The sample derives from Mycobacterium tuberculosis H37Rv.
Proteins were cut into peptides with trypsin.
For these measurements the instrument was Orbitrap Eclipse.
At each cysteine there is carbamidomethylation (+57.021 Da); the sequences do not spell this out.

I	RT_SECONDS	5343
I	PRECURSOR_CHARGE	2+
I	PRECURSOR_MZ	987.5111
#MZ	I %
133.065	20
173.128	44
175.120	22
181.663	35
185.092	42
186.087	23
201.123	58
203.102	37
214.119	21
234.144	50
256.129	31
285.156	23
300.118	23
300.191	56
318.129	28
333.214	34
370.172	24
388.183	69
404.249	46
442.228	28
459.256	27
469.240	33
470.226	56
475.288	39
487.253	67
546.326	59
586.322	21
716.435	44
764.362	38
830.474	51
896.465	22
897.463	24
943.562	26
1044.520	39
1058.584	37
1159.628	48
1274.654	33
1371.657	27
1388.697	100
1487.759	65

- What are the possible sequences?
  {"TTANVVNDTDINGLAAAVSK": "99%"}

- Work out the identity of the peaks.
  185.092	b_2-H2O+
186.087	AN internal
203.102	b_2+
214.119	NV internal
234.144	y_2+
256.129	b_3-H2O+
285.156	ANV internal
333.214	y_3+
370.172	b_4-H2O+
388.183	b_4+
404.249	y_4+
459.256	a_5+
469.240	b_5-H2O+
470.226	b_5-NH3+
475.288	y_5+
487.253	b_5+
546.326	y_6+
586.322	b_6+
716.435	y_8+
830.474	y_9+
943.562	y_10+
1058.584	y_11+
1159.628	y_12+
1274.654	y_13+
1371.657	y_14-NH3+
1388.697	y_14+
1487.759	y_15+

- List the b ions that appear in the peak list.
  b2, b4, b5 and b6.

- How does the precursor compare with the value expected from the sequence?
  The calculated m/z comes out at 987.5106, for an error of +0.6 ppm.